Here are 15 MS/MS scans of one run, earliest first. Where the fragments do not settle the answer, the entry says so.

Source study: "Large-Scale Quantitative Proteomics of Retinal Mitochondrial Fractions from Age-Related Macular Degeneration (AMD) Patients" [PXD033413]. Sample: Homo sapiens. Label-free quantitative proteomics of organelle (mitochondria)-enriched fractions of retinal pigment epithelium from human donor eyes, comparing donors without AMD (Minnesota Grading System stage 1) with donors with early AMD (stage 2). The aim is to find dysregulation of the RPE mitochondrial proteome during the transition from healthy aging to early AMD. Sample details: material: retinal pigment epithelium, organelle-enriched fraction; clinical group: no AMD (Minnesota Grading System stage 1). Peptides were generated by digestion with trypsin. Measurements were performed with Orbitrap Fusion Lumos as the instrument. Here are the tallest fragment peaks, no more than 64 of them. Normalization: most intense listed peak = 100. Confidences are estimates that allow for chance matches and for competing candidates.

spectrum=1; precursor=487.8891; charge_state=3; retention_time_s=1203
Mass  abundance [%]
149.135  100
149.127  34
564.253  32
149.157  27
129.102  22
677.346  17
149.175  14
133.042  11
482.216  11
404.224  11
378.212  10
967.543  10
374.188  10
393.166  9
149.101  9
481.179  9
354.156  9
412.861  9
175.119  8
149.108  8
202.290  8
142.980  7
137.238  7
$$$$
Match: C[+57.0215]TKEEHLC[+57.0215]TQR
Certainty: fairly confident
Competing matches: none in contention
Error: -3.1 ppm
Explained intensity: 26%
From protein: Isoform 2 of Tropomyosin alpha-3 chain (TPM3, P06753-2)
Organism: Homo sapiens
Assignments:
m/z 175.119: y1
m/z 404.224: y3
m/z 564.253: y4
m/z 677.346: y5
m/z 393.166: b6^2+
m/z 133.042: a1
m/z 482.216: precursor-NH3^3+

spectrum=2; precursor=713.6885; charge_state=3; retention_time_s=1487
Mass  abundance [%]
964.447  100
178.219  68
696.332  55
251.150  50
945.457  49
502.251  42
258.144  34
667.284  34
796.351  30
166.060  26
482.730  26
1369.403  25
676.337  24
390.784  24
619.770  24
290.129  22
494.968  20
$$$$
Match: IHIDRGPEEKPAQESNYR
Certainty: tentative
Competing matches: none in contention
Assignments:
m/z 796.351: y6
m/z 964.447: y8
m/z 482.730: y8^2+
m/z 251.150: b2

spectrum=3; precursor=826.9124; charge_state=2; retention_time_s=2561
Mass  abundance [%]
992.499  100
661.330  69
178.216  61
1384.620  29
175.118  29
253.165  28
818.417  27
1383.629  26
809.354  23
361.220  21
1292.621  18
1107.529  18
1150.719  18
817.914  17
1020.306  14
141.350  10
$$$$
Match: IREFDSSTLNESVR
Certainty: fairly confident
Competing matches: none in contention
Error: -3.8 ppm
Explained intensity: 75%
From protein: Protein YIPF6 (YIPF6, Q96EC8)
Organism: Homo sapiens
Assignments:
m/z 175.118: y1
m/z 361.220: y3
m/z 992.499: y9
m/z 1107.529: y10
m/z 1383.629: y12
m/z 661.330: b5
m/z 1292.621: b11
m/z 253.165: b2-NH3
m/z 817.914: precursor-H2O^2+
m/z 818.417: precursor-H2O^2+ 13C
m/z 1384.620: y12 13C

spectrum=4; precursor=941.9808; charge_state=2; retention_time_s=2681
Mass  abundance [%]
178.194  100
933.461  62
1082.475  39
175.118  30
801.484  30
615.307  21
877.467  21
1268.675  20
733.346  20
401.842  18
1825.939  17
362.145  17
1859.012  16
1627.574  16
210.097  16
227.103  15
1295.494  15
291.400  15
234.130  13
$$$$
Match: LRDTEHSQDLESALIR
Certainty: tentative
Competing matches: none in contention
Assignments:
m/z 175.118: y1
m/z 801.484: y7
m/z 1268.675: y11
m/z 615.307: b5
m/z 1082.475: b9
m/z 933.461: precursor-NH3^2+

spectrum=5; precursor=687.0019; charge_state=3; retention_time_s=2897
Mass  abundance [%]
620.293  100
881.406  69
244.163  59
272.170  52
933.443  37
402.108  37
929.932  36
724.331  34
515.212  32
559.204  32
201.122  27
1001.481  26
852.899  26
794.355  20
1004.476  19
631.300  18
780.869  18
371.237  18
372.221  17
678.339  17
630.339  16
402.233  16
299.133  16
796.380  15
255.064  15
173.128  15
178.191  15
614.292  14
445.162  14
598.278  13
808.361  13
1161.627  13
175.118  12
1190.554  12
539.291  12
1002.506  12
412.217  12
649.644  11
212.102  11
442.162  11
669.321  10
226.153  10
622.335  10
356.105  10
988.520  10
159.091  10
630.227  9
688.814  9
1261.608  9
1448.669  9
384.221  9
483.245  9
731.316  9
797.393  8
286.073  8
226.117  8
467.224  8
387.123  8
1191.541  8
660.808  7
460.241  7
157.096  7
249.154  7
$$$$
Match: LSPGGSLADAWAHQEGTHPK
Certainty: confident
Competing matches: none in contention
Error: -3.9 ppm
Explained intensity: 51%
From protein: Serine/threonine-protein kinase TBK1 (TBK1, Q9UHD2)
Organism: Homo sapiens
Assignments:
m/z 244.163: y2
m/z 539.291: y5
m/z 796.380: y7
m/z 933.443: y8
m/z 467.224: y8^2+
m/z 1004.476: y9
m/z 1190.554: y10
m/z 1261.608: y11
m/z 631.300: y11^2+
m/z 688.814: y12^2+
m/z 724.331: y13^2+
m/z 780.869: y14^2+
m/z 852.899: y16^2+
m/z 881.406: y17^2+
m/z 929.932: y18^2+
m/z 620.293: y18^3+
m/z 201.122: b2
m/z 412.217: b5
m/z 226.153: y2-H2O
m/z 173.128: a2
m/z 384.221: a5
m/z 212.102: int. PGG
m/z 299.133: int. SPGG
m/z 159.091: immonium W

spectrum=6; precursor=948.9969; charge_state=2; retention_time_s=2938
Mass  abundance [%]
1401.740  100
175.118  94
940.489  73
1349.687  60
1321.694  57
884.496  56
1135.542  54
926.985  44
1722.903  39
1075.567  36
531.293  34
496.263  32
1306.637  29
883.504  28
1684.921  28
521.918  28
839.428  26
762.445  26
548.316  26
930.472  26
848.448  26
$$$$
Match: GQGPRPQTSPETLPLYR
Certainty: fairly confident
Competing matches: none in contention
Error: -3.2 ppm
Explained intensity: 62%
From protein: ADAMTS-like protein 4 (ADAMTSL4, Q6UY14)
Organism: Homo sapiens
Assignments:
m/z 175.118: y1
m/z 548.316: y4
m/z 762.445: y6
m/z 1075.567: y9
m/z 1401.740: y12
m/z 496.263: b5
m/z 1135.542: b11
m/z 1349.687: b13
m/z 1722.903: b16
m/z 531.293: y4-NH3
m/z 940.489: precursor-NH3^2+

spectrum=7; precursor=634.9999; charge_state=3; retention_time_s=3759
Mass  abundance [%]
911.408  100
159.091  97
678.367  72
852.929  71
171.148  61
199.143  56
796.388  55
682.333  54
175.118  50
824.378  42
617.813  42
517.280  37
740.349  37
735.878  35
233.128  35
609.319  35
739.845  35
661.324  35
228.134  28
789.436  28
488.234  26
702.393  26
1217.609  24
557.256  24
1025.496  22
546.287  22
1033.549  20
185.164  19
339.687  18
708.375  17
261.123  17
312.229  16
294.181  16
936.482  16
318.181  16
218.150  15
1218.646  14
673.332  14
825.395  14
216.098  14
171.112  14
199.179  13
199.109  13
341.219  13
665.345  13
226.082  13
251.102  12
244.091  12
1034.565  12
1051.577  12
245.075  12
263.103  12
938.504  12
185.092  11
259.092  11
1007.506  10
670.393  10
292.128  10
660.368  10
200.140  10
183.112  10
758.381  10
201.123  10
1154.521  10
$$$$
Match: VVILDEPTSGVDPYSRR
Certainty: fairly confident
Competing matches: none in contention
Error: -3.6 ppm
Explained intensity: 37%
From protein: Retinal-specific phospholipid-transporting ATPase ABCA4 (ABCA4, P78363)
Organism: Homo sapiens
Assignments:
m/z 175.118: y1
m/z 678.367: y5
m/z 339.687: y5^2+
m/z 617.813: y11^2+
m/z 682.333: y12^2+
m/z 739.845: y13^2+
m/z 796.388: y14^2+
m/z 852.929: y15^2+
m/z 199.143: b2
m/z 312.229: b3
m/z 673.332: y12-H2O^2+
m/z 171.148: a2
m/z 557.256: int. PTSGVD
m/z 740.349: y13^2+ 13C

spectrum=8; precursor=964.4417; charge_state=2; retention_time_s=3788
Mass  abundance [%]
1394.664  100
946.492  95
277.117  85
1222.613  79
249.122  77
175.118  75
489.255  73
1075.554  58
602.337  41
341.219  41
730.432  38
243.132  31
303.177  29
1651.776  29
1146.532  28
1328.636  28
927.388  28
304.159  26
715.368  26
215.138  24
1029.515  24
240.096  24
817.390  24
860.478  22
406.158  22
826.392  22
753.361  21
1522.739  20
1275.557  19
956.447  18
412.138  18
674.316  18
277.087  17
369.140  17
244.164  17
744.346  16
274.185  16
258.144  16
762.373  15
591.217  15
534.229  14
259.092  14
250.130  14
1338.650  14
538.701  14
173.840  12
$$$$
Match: FEEQGDFESEKLWQR
Certainty: confident
Competing matches: none in contention
Error: -3.1 ppm
Explained intensity: 56%
From protein: Oxysterol-binding protein-related protein 8 (OSBPL8, Q9BZF1)
Organism: Homo sapiens
Assignments:
m/z 175.118: y1
m/z 303.177: y2
m/z 489.255: y3
m/z 602.337: y4
m/z 730.432: y5
m/z 1075.554: y8
m/z 1222.613: y9
m/z 1394.664: y11
m/z 1522.739: y12
m/z 1651.776: y13
m/z 826.392: y13^2+
m/z 277.117: b2
m/z 406.158: b3
m/z 753.361: y12-NH3^2+
m/z 817.390: y13-H2O^2+
m/z 249.122: a2
m/z 258.144: int. EK
m/z 259.092: int. EE

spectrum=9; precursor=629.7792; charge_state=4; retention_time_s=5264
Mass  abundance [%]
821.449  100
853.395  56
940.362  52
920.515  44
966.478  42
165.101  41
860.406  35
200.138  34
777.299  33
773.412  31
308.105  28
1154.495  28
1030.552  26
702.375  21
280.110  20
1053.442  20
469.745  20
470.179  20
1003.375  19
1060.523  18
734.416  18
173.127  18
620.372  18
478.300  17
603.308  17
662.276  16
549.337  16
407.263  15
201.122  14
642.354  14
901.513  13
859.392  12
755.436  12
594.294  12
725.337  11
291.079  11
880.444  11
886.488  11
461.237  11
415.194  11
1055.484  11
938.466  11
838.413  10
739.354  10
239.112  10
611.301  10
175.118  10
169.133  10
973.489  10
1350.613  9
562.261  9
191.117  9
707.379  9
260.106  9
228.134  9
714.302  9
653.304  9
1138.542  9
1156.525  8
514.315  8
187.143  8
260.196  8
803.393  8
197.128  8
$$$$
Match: FC[+57.0215]FDAISHTSPVTLYDC[+57.0215]HSMK
Certainty: fairly confident
Competing matches: none in contention
Error: -3.7 ppm
Explained intensity: 17%
From protein: Polypeptide N-acetylgalactosaminyltransferase 10 (GALNT10, Q86SR1)
Organism: Homo sapiens
Assignments:
m/z 662.276: y5
m/z 777.299: y6
m/z 940.362: y7
m/z 1053.442: y8
m/z 1154.495: y9
m/z 1350.613: y11
m/z 308.105: b2
m/z 280.110: a2
Probably co-isolated: GAMITHQNIVSNAAAFLK (3+, m/z 629.33): b3 260.106, y2 260.196, y3 407.263, y4 478.300, y5 549.337, y6 620.372, y7 734.416, b7 739.354, y8 821.449, b8 853.395, y9 920.515, b9 966.478

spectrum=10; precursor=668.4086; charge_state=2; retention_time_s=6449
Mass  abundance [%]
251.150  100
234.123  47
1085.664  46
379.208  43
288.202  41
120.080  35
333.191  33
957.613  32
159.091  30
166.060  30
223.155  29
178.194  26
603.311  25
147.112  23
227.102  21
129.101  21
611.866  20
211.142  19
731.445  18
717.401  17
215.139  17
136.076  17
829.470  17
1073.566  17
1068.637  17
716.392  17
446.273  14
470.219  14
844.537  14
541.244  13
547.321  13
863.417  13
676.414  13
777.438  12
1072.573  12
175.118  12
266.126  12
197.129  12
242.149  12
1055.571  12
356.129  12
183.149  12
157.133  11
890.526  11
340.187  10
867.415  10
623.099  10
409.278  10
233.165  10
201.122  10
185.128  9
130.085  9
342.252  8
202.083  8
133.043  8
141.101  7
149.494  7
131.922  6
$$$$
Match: LHQLLALTLWK
Certainty: confident
Competing matches: none in contention
Error: -3.6 ppm
Explained intensity: 50%
From protein: Golgi to ER traffic protein 4 homolog (GET4, Q7L5D6)
Organism: Homo sapiens
Assignments:
m/z 147.112: y1
m/z 333.191: y2
m/z 446.273: y3
m/z 547.321: y4
m/z 731.445: y6
m/z 844.537: y7
m/z 957.613: y8
m/z 1085.664: y9
m/z 611.866: y10^2+
m/z 251.150: b2
m/z 379.208: b3
m/z 676.414: b6
m/z 129.101: y1-H2O
m/z 130.085: y1-NH3
m/z 1068.637: y9-NH3
m/z 223.155: a2
m/z 157.133: int. LA-CO
m/z 185.128: int. LA
m/z 197.129: int. LT-H2O
m/z 215.139: int. LT
m/z 242.149: int. QL
m/z 266.126: int. HQ
m/z 159.091: immonium W

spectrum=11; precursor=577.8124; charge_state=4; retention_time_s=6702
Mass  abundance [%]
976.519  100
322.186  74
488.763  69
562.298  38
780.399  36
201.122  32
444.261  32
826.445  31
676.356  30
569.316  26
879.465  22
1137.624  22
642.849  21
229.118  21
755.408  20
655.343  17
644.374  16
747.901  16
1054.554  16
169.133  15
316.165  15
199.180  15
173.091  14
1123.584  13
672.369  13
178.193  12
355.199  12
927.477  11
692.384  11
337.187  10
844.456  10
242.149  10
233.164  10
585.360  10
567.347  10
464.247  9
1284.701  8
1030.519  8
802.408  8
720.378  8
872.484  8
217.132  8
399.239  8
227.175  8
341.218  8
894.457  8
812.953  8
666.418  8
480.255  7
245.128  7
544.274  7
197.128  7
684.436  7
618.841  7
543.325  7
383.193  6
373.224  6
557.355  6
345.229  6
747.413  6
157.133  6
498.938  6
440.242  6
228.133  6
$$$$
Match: EATVKPFAIDIFPVTNKDFR
Certainty: fairly confident
Competing matches: none in contention
Error: -2.5 ppm
Explained intensity: 64%
From protein: Inactive C-alpha-formylglycine-generating enzyme 2 (SUMF2, Q8NBJ7)
Organism: Homo sapiens
Assignments:
m/z 322.186: y2
m/z 780.399: y6
m/z 879.465: y7
m/z 440.242: y7^2+
m/z 976.519: y8
m/z 488.763: y8^2+
m/z 1123.584: y9
m/z 562.298: y9^2+
m/z 618.841: y10^2+
m/z 676.356: y11^2+
m/z 844.456: b8
m/z 480.255: y8-NH3^2+
m/z 383.193: b4-H2O
m/z 755.408: b7-H2O
m/z 826.445: b8-H2O
m/z 1054.554: b10-H2O
m/z 173.091: a2
m/z 169.133: int. PV-CO
m/z 197.128: int. PV
m/z 201.122: int. TV
m/z 217.132: int. PF-CO
m/z 229.118: int. ID
m/z 245.128: int. PF
m/z 316.165: int. PFA
m/z 373.224: int. KPF
m/z 444.261: int. KPFA
m/z 544.274: int. PFAID
m/z 655.343: int. PVTNKD

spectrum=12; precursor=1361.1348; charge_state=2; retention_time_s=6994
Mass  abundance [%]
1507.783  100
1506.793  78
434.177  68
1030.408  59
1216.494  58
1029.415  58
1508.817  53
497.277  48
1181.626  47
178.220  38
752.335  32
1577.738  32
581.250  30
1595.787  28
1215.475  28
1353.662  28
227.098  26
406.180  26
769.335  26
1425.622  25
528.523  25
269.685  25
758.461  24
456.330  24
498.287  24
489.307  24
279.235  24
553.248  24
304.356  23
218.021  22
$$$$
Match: [-17.0265]-QNAHFSTMEWPIDGGTSLTPAPPQR
Certainty: fairly confident
Competing matches: none in contention
Error: -3.8 ppm
Explained intensity: 49%
From protein: LLGL scribble cell polarity complex component 2 (LLGL2, Q6P1M3)
Organism: Homo sapiens
Assignments:
m/z 497.277: y4
m/z 1181.626: y12
m/z 1506.793: y15
m/z 434.177: b4
m/z 581.250: b5
m/z 769.335: b7
m/z 1029.415: b9
m/z 1215.475: b10
m/z 1425.622: b12
m/z 406.180: a4
m/z 553.248: a5
m/z 1507.783: y15 13C

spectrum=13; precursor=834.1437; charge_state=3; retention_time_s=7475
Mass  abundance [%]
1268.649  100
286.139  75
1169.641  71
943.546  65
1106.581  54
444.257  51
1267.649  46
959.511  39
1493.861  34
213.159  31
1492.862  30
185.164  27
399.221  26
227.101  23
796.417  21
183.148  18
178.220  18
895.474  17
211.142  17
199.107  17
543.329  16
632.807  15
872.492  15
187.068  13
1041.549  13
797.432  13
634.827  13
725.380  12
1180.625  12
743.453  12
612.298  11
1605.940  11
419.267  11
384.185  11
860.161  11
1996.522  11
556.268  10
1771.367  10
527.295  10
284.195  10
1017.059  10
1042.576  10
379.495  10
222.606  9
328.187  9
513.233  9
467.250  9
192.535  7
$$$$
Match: VIAPTNAEVLPILPEPESLELKK
Certainty: fairly confident
Competing matches: none in contention
Error: -4.3 ppm
Explained intensity: 31%
From protein: MAP kinase-activating death domain protein (MADD, Q8WXG6)
Organism: Homo sapiens
Assignments:
m/z 943.546: y8
m/z 1169.641: y10
m/z 1492.862: y13
m/z 1605.940: y14
m/z 213.159: b2
m/z 284.195: b3
m/z 796.417: b8
m/z 895.474: b9
m/z 185.164: a2
m/z 384.185: int. APTN
m/z 612.298: int. PTNAEV
m/z 1493.861: y13 13C

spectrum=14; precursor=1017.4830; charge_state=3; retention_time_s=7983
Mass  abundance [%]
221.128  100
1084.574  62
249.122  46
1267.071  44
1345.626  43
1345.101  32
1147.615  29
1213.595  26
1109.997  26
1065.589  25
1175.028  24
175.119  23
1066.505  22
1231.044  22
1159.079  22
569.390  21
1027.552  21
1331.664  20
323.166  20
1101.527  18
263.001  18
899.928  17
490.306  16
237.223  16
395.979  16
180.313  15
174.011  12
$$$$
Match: TFLGVGQESFGEVDFSHEGPAFLTWHR
Certainty: fairly confident
Competing matches: none in contention
Error: -2.8 ppm
Explained intensity: 58%
From protein: 5,6-dihydroxyindole-2-carboxylic acid oxidase (TYRP1, P17643)
Organism: Homo sapiens
Assignments:
m/z 175.119: y1
m/z 1027.552: y8
m/z 1084.574: y9
m/z 1213.595: y10
m/z 899.928: y15^2+
m/z 1109.997: y19^2+
m/z 1267.071: y22^2+
m/z 1345.101: y24^2+
m/z 249.122: b2
m/z 1066.505: b10
m/z 1101.527: y19-NH3^2+
m/z 221.128: a2

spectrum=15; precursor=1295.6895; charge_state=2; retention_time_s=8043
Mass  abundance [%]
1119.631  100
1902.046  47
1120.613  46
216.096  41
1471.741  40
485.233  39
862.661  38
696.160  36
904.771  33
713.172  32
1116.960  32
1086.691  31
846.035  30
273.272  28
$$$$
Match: NTSTVVSPSLLEKDPAFQMITIAK
Certainty: tentative
Competing matches: none in contention
Assignments:
m/z 1119.631: y10
m/z 1902.046: y17
m/z 216.096: b2
m/z 1471.741: b14
m/z 485.233: b5-H2O